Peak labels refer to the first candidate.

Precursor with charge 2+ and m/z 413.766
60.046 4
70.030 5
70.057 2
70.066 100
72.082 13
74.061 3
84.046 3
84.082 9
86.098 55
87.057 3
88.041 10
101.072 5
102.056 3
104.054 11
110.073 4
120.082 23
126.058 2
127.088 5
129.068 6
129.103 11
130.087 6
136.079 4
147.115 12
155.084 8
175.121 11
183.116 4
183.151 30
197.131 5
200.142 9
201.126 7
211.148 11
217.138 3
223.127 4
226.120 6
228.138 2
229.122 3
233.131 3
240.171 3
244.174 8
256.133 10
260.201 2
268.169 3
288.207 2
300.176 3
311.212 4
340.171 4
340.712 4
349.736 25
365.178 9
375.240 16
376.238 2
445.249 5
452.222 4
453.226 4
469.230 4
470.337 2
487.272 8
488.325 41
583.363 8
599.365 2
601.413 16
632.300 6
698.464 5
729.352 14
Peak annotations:
175.12,y(1) +R
288.21,y(2) +I
375.24,y(3) +S
488.33,y(4) +L
601.41,y(5) +I
698.46,y(6) +P
349.74,y(6)++
129.07,b(2) +AG
226.12,b(3) +P
101.07,a(2)
127.09,internal GP-CO
155.08,internal GP
183.12,internal LS-H2O
183.15,internal PI-CO
201.13,internal LS
211.15,internal PI
268.17,internal GPI
60.05,immonium S
70.07,immonium P
86.10,immonium L/I
Peptide call: AGPILSIR [secure, 99%]
Modified residues: none
Molecular formula: C37H67N11O10
Cleavages seen: 6 of 7
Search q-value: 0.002

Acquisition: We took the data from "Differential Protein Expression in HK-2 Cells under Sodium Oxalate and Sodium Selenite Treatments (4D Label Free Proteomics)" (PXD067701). The biological material was derived from Homo sapiens. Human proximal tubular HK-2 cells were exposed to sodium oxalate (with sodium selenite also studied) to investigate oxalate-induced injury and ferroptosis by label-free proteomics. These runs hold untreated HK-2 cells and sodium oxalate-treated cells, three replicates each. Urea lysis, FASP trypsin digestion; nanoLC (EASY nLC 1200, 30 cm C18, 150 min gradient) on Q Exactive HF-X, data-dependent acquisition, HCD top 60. The sample: strain: HK-2; material: cells; treatment: sodium oxalate. Digestion of the proteins employed trypsin. Fragmentation was carried out by HCD.